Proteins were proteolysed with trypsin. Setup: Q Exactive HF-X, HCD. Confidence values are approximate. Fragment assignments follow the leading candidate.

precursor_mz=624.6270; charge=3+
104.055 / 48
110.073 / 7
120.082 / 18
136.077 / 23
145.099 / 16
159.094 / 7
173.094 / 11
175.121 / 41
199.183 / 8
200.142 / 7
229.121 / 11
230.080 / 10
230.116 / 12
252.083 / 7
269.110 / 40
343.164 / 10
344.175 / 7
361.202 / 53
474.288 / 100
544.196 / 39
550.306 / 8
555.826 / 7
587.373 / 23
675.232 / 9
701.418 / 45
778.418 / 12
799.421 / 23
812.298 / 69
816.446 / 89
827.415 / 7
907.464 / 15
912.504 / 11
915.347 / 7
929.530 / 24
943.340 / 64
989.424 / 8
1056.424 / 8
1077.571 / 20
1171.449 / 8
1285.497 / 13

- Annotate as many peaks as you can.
  175.121 (y1 +R), 361.202 (y2 +W), 474.288 (y3 +L), 587.373 (y4 +I), 701.418 (y5 +N), 816.446 (y6 +D), 929.530 (y7 +L), 269.110 (b2 +MH), 812.298 (b7), 943.340 (b8 +M), 1056.424 (b9 +L), 1171.449 (b10 +D), 1285.497 (b11 +N), 344.175 (y2-NH3), 799.421 (y6-NH3), 912.504 (y7-NH3), 915.347 (a8), 229.121 (internal-LD), 230.080 (internal-DN), 343.164 (internal-LDN), 544.196 (internal-PDDTD), 104.055 (immonium M), 110.073 (immonium H), 159.094 (immonium W)

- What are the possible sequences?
  MHPDDTDMLDNILWR - 0.99

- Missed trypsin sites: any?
  There are none.

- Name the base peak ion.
  Peak at m/z 474.288, assigned y3: the last 3 residues (LWR), charge 1+.

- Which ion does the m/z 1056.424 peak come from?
  You are looking at b9 at m/z 1056.424, which corresponds to the first 9 residues (MHPDDTDML), charge 1+.